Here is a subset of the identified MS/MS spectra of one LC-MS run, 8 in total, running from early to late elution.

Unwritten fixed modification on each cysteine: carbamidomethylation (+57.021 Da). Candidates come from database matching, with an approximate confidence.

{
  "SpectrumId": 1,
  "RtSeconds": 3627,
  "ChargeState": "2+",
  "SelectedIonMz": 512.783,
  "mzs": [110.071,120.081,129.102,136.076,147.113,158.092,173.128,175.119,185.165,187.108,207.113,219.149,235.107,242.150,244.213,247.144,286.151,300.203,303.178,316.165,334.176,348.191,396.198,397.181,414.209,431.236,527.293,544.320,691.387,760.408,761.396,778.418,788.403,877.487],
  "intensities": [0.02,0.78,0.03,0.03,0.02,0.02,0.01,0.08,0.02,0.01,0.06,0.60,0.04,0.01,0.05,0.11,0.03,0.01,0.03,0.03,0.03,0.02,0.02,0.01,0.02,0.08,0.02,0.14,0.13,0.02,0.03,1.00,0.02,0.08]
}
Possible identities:
* FVSFLQQR | 99%
Source protein: Actin-related protein 2/3 complex subunit 4 (EHI_030820, C4LSV0); Location: 102-109
Ion assignments:
| m/z | ion |
|---|---|
| 120.081 | imm F |
| 158.092 | y1-NH3 |
| 175.119 | y1 |
| 187.108 | int VS |
| 207.113 | int SF-CO |
| 219.149 | a2 |
| 235.107 | int SF |
| 242.150 | int LQ |
| 247.144 | b2 |
| 286.151 | y2-NH3 |
| 303.178 | y2 |
| 316.165 | b3-H2O |
| 334.176 | b3 |
| 348.191 | int SFL |
| 414.209 | y3-NH3 |
| 431.236 | y3 |
| 527.293 | y4-NH3 |
| 544.320 | y4 |
| 691.387 | y5 |
| 760.408 | y6-H2O |
| 761.396 | y6-NH3 |
| 778.418 | y6 |
| 877.487 | y7 |

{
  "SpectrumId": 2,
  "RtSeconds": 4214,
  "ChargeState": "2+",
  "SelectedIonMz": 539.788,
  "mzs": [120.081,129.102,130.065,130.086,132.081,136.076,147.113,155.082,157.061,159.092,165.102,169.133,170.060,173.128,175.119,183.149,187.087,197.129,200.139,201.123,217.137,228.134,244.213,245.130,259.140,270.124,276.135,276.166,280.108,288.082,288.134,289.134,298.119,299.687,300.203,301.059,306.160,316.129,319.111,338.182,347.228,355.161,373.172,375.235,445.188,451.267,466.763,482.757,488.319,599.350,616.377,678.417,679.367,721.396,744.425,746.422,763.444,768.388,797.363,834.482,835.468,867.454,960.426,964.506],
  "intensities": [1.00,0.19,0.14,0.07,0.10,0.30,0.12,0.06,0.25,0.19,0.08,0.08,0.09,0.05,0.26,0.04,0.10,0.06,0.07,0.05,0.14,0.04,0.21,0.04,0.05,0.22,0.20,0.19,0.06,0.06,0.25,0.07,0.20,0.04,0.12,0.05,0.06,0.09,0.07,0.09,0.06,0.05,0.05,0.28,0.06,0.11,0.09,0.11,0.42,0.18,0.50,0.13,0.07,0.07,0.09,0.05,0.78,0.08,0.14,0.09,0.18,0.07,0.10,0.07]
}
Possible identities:
* EWFQLVTR | 99%
Source protein: HECT-type E3 ubiquitin transferase (EHI_011530, C4M9I9); Location: 362-369
Ion assignments:
| m/z | ion |
|---|---|
| 120.081 | imm F |
| 159.092 | imm W |
| 173.128 | int VT-CO |
| 175.119 | y1 |
| 201.123 | int VT |
| 259.140 | y2-NH3 |
| 276.135 | int FQ |
| 276.166 | y2 |
| 288.134 | a2 |
| 298.119 | b2-H2O |
| 299.687 | y5-H2O^2+ |
| 316.129 | b2 |
| 375.235 | y3 |
| 445.188 | b3-H2O |
| 488.319 | y4 |
| 599.350 | y5-NH3 |
| 616.377 | y5 |
| 746.422 | y6-NH3 |
| 763.444 | y6 |

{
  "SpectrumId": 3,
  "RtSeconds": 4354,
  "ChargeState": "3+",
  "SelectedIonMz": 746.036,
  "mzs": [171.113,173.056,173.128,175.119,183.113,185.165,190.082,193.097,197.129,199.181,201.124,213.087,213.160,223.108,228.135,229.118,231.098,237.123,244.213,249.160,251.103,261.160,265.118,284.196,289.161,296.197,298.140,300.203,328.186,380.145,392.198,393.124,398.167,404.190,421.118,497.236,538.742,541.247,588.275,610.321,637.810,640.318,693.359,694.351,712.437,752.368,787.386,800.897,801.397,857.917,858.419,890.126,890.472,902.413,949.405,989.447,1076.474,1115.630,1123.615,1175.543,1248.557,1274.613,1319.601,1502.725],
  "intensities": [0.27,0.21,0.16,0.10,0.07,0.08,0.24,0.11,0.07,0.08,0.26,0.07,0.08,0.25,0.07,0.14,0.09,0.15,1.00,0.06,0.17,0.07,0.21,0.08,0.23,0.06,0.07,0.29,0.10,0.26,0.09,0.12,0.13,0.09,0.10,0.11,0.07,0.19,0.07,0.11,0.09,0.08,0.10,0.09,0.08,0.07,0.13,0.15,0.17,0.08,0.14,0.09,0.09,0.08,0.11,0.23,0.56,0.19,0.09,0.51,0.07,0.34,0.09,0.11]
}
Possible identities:
* GILGYTEDLVVSSDFVHDNR | 99%
Source protein: Glyceraldehyde-3-phosphate dehydrogenase (EHI_008200, C4LVR9); Location: 271-290
Ion assignments:
| m/z | ion |
|---|---|
| 171.113 | b2 |
| 175.119 | y1 |
| 284.196 | b3 |
| 289.161 | y2 |
| 328.186 | int DLV |
| 404.190 | y3 |
| 538.742 | y9^2+ |
| 541.247 | y4 |
| 588.275 | y10^2+ |
| 637.810 | y11^2+ |
| 640.318 | y5 |
| 694.351 | y12^2+ |
| 787.386 | y6 |
| 902.413 | y7 |
| 989.447 | y8 |
| 1076.474 | y9 |
| 1175.543 | y10 |
| 1274.613 | y11 |
| 1502.725 | y13 |

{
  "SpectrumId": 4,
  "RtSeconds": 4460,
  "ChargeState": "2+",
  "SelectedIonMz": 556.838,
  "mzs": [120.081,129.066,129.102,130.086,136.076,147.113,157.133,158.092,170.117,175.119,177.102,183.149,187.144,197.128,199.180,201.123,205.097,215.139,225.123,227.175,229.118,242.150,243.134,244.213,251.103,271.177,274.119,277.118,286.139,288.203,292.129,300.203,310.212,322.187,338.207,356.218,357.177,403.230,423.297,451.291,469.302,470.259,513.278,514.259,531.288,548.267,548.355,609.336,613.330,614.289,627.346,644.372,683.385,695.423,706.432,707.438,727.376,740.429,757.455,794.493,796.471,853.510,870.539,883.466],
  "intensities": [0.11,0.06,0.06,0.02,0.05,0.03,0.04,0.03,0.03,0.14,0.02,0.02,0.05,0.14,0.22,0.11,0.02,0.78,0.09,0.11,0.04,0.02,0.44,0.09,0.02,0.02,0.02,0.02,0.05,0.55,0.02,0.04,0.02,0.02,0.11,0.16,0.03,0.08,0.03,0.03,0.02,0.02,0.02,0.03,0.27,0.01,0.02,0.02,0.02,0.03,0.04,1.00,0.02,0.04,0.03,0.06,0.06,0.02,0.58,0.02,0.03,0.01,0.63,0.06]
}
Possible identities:
* EILILQDLR | 99%
Source protein: non-specific serine/threonine protein kinase (EHI_006800, C4M0F3); Location: 81-89
Ion assignments:
| m/z | ion |
|---|---|
| 158.092 | y1-NH3 |
| 175.119 | y1 |
| 199.180 | int IL-CO |
| 201.123 | int DL-CO |
| 215.139 | a2 |
| 225.123 | b2-H2O |
| 227.175 | int IL |
| 229.118 | int DL |
| 242.150 | int LQ |
| 243.134 | b2 |
| 271.177 | y2-NH3 |
| 288.203 | y2 |
| 338.207 | b3-H2O |
| 356.218 | b3 |
| 357.177 | int LQD |
| 403.230 | y3 |
| 451.291 | b4-H2O |
| 469.302 | b4 |
| 470.259 | int ILQD |
| 513.278 | y4-H2O |
| 514.259 | y4-NH3 |
| 531.288 | y4 |
| 627.346 | y5-NH3 |
| 644.372 | y5 |
| 740.429 | y6-NH3 |
| 757.455 | y6 |
| 853.510 | y7-NH3 |
| 870.539 | y7 |

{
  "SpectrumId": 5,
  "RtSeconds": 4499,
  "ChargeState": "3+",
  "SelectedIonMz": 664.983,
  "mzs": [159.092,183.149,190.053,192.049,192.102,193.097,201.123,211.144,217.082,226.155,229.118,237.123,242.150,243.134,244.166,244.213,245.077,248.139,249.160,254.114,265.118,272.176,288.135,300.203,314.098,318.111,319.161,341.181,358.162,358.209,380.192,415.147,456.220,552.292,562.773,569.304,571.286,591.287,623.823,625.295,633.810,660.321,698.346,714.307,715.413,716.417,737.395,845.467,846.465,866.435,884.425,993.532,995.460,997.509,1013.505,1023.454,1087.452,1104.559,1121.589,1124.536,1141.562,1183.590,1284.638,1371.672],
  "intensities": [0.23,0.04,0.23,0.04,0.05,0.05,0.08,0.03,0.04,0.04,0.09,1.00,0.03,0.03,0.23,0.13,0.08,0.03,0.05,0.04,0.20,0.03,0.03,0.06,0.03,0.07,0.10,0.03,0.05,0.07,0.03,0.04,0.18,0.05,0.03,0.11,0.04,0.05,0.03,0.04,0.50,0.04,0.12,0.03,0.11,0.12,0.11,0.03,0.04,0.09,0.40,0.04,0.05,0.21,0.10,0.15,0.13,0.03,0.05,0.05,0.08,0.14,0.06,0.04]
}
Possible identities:
* TYLDESTWIWEIHGDK | 99%
Source protein: Uncharacterized protein (EHI_177440, C4LY47); Location: 737-752
Ion assignments:
| m/z | ion |
|---|---|
| 159.092 | imm W |
| 201.123 | int LD-CO |
| 217.082 | int ES |
| 229.118 | int LD |
| 237.123 | a2 |
| 243.134 | int EI |
| 245.077 | int DE |
| 265.118 | b2 |
| 288.135 | int TW |
| 319.161 | y3 |
| 358.162 | int LDE |
| 380.192 | int EIH |
| 456.220 | y4 |
| 569.304 | y5 |
| 698.346 | y6 |
| 884.425 | y7 |
| 997.509 | y8 |
| 1183.590 | y9 |
| 1284.638 | y10 |
| 1371.672 | y11 |

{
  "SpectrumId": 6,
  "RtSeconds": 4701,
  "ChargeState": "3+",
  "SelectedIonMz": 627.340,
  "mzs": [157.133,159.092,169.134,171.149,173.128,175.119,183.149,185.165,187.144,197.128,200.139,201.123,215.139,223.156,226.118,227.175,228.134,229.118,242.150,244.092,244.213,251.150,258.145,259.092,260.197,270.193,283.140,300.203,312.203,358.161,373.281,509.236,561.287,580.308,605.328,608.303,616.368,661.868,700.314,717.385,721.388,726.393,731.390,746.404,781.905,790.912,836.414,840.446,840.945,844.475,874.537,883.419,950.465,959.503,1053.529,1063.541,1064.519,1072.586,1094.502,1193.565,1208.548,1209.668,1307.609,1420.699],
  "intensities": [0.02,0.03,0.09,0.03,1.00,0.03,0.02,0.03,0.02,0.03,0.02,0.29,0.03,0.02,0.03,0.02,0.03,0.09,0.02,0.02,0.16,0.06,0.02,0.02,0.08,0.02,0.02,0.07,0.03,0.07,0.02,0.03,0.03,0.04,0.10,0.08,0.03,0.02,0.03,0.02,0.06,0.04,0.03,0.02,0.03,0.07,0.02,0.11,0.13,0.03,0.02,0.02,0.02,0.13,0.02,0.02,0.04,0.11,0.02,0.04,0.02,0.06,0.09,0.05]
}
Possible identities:
* SIVEELHIDLDENIIK | 99%
Source protein: Ubiquitin-activating enzyme, putative (EHI_020270, C4M7T9); Location: 319-334
Ion assignments:
| m/z | ion |
|---|---|
| 173.128 | a2 |
| 187.144 | y3^2+ |
| 200.139 | int NI-CO |
| 201.123 | b2 |
| 223.156 | int LH-CO |
| 227.175 | int II |
| 228.134 | int NI |
| 229.118 | int VE |
| 244.092 | int EN |
| 251.150 | int LH |
| 259.092 | int EE |
| 260.197 | y2 |
| 358.161 | int VEE |
| 373.281 | y3 |
| 509.236 | int EELH |
| 605.328 | y10^2+ |
| 616.368 | y5 |
| 661.868 | y11^2+ |
| 717.385 | y12-H2O^2+ |
| 726.393 | y12^2+ |
| 731.390 | y6 |
| 781.905 | y13-H2O^2+ |
| 790.912 | y13^2+ |
| 840.446 | y14^2+ |
| 840.945 | y14^2+ isotope |
| 844.475 | y7 |
| 959.503 | y8 |
| 1072.586 | y9 |

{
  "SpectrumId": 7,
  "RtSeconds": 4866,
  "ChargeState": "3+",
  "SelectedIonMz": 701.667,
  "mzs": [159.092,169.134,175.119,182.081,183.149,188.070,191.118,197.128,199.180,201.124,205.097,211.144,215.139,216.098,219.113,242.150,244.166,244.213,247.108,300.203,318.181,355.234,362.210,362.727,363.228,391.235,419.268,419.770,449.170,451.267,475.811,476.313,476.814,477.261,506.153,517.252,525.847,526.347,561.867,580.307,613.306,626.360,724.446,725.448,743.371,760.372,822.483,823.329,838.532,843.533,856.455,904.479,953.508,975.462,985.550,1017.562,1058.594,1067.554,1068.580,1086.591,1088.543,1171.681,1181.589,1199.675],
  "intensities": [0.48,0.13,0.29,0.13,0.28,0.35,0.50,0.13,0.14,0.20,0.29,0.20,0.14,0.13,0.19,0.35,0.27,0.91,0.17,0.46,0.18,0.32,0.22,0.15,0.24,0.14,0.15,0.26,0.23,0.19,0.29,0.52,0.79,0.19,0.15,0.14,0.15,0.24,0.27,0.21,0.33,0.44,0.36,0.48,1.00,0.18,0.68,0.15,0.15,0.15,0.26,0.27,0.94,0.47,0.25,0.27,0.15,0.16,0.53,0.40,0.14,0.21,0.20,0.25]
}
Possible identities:
* AFCTDEVVNNPIYEYLR | 99%
Source protein: tyrosine--tRNA ligase (EHI_009240, C4LZ12); Location: 259-275
Ion assignments:
| m/z | ion |
|---|---|
| 175.119 | y1 |
| 191.118 | a2 |
| 219.113 | b2 |
| 451.267 | y3 |
| 477.261 | y7^2+ |
| 506.153 | int CTDE |
| 580.307 | y4 |
| 743.371 | y5 |
| 823.329 | b7 |
| 856.455 | y6 |
| 953.508 | y7 |
| 1067.554 | y8 |
| 1181.589 | y9 |

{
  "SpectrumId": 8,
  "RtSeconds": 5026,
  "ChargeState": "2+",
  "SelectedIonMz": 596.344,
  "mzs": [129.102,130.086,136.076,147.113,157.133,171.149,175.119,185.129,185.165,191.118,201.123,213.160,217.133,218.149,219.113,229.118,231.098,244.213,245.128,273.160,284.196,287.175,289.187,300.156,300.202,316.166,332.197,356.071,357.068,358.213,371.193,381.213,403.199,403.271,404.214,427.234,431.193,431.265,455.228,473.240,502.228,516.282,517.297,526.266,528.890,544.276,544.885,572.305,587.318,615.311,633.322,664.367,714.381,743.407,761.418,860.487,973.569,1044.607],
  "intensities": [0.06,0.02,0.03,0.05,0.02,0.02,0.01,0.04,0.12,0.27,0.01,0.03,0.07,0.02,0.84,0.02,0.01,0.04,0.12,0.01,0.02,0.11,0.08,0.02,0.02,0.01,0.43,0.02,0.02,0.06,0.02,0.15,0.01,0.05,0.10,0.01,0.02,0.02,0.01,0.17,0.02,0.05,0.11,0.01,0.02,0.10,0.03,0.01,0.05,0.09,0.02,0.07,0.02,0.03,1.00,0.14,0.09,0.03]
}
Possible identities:
* FALVPFLDAAK | 99%
Source protein: Uncharacterized protein (EHI_008370, C4M0L3); Location: 167-177
Ion assignments:
| m/z | ion |
|---|---|
| 129.102 | y1-H2O |
| 130.086 | y1-NH3 |
| 147.113 | y1 |
| 157.133 | int AL-CO |
| 185.129 | int AL |
| 185.165 | int LV-CO |
| 191.118 | a2 |
| 201.123 | y2-NH3 |
| 213.160 | int LV |
| 217.133 | int PF-CO |
| 218.149 | y2 |
| 219.113 | b2 |
| 229.118 | int LD |
| 245.128 | int PF |
| 284.196 | int ALV |
| 289.187 | y3 |
| 300.156 | int LDA |
| 332.197 | b3 |
| 358.213 | int PFL |
| 371.193 | int LDAA |
| 381.213 | y7^2+ |
| 403.271 | a4 |
| 404.214 | y4 |
| 431.265 | b4 |
| 473.240 | int PFLD |
| 517.297 | y5 |
| 544.276 | int PFLDA |
| 615.311 | int PFLDAA |
| 664.367 | y6 |
| 743.407 | y7-H2O |
| 761.418 | y7 |
| 860.487 | y8 |
| 973.569 | y9 |
| 1044.607 | y10 |

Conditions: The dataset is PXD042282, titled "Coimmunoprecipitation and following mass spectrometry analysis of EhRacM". The origin of the sample is Entamoeba histolytica HM-1:IMSS. Conditions of this sample: strain: HM-1:IMSS; material: trophozoites; genotype: empty vector (pEhEx-HA mock); treatment: DSP crosslinking; medium: BIS medium; extract: anti-HA co-immunoprecipitation eluate. The peptides come from proteins digested with trypsin. Data acquired on Orbitrap Fusion Lumos.